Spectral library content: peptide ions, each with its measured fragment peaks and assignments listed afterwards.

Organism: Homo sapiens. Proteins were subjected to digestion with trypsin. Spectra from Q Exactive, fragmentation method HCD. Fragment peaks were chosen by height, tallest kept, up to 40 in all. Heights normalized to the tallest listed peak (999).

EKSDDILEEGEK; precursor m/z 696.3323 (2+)
102.055 <104> a1
129.103 <999> y1-H2O
130.086 <118> y1-NH3
136.076 <63>
139.087 <35>
147.113 <148> y1
175.119 <62>
187.072 <39> int(EG)
187.145 <42>
201.123 <40>
222.124 <109>
240.135 <353> b2-H2O
258.145 <62> b2
262.150 <106>
333.176 <114> y3
380.203 <40>
431.176 <50> int(SDDI)
442.194 <43> b4-H2O
462.223 <178> y4
516.316 <35>
557.215 <38> b5-H2O
573.246 <41> y5-H2O
591.264 <140> y5
619.361 <38>
620.362 <39>
631.808 <46> y11 2+
687.325 <41> precursor-H2O 2+
704.354 <215> y6
728.413 <38>
817.435 <49> y7
932.453 <51> y8
971.479 <128>
1047.486 <116> y9
1134.518 <363> y10
1258.623 <39>
Posterior probability: 0.99

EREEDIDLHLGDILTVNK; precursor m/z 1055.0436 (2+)
110.072 <283> immonium H
129.102 <186> y1-H2O
147.113 <82> y1
226.118 <101>
244.129 <124> y2-NH3
261.155 <444> y2
360.224 <183> y3
461.272 <348> y4
536.281 <83>
544.234 <87> b4
569.261 <254> b9 2+
574.355 <162> y5
625.804 <122> b10 2+
654.312 <88> b11 2+
659.262 <469> b5
687.440 <145> y6
702.823 <158> b12-H2O 2+
711.828 <999> b12 2+
754.371 <156>
768.368 <389> b13 2+
824.911 <189> b14 2+
857.424 <124>
859.489 <168> y8
866.430 <583> b15-H2O 2+
869.361 <137> b7-H2O
875.435 <100> b15 2+
887.372 <808> b7
915.964 <110> b16-H2O 2+
972.585 <99>
981.996 <97> b17 2+
982.483 <165>
991.540 <80>
1000.457 <332> b8
1046.042 <206> precursor-H2O 2+
1046.539 <333> precursor-NH3 2+
1109.643 <79>
1137.515 <243> b9
1222.723 <125> y11
1250.598 <145> b10
1422.651 <228> b12
Posterior probability: 0.99

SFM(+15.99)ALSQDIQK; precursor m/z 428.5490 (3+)
101.071 <238> immonium Q
110.071 <133>
120.081 <999> immonium F
129.102 <389> y1-H2O
130.065 <68>
130.086 <252> y1-NH3
136.076 <300>
146.060 <273>
147.113 <298> y1
148.039 <200>
173.129 <127> int(LS-CO)
174.055 <134>
175.119 <167>
185.165 <262>
191.085 <106> int(M(+15.99)A-CO)
201.123 <201> int(LS)
207.113 <316> a2
219.080 <145> int(M(+15.99)A)
226.154 <56>
229.154 <64>
235.107 <123> b2
244.166 <207>
257.161 <123> y2-H2O
258.144 <451> y2-NH3
275.172 <150> y2
318.146 <112> b3-CH4SO
359.028 <141>
382.142 <282> b3
388.254 <64> y3
389.250 <118>
394.142 <102>
453.180 <185> b4
503.282 <152> y4
504.291 <178>
505.296 <202>
529.297 <60>
530.300 <111>
566.366 <323>
614.315 <121> y5-NH3
645.390 <145>
Posterior probability: 0.99